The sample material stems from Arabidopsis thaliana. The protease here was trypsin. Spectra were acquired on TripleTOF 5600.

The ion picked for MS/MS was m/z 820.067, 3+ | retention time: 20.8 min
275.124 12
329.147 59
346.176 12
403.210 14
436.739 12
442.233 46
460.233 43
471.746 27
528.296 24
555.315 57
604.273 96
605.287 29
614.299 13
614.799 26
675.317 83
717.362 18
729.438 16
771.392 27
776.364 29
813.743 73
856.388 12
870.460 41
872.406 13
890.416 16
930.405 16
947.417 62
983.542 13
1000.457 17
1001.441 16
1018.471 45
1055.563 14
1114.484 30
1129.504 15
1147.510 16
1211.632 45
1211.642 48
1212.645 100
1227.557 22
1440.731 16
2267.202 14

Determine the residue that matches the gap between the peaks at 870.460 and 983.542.
For a gap of 113.082, the match is leucine or isoleucine (L/I), with residue mass 113.084.

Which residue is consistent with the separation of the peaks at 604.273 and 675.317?
The interval measures 71.044 and matches alanine (A), residue mass 71.037.

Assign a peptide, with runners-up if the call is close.
1. AEQLITDVLQEAEAGNTAGSGGGGGR, probability 99%

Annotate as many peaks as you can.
[(329.147, "b3"), (403.210, "y5"), (442.233, "b4"), (460.233, "y6"), (555.315, "b5"), (604.273, "y8"), (675.317, "y9"), (771.392, "b7"), (776.364, "y10"), (870.460, "b8"), (872.406, "y11-H2O"), (890.416, "y11"), (930.405, "y12-NH3"), (947.417, "y12"), (983.542, "b9"), (1000.457, "y13-H2O"), (1001.441, "y13-NH3"), (1018.471, "y13"), (1129.504, "y14-H2O"), (1147.510, "y14"), (1440.731, "b13")]

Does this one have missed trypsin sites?
None were missed.

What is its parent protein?
K Homology domain-containing protein (C24_LOCUS8841, A0A5S9X187), residues 196 to 221 (not unique: other genes encoding it, 2).

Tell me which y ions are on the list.
y5, y6, y8, y9, y10, y11, y12, y13 and y14.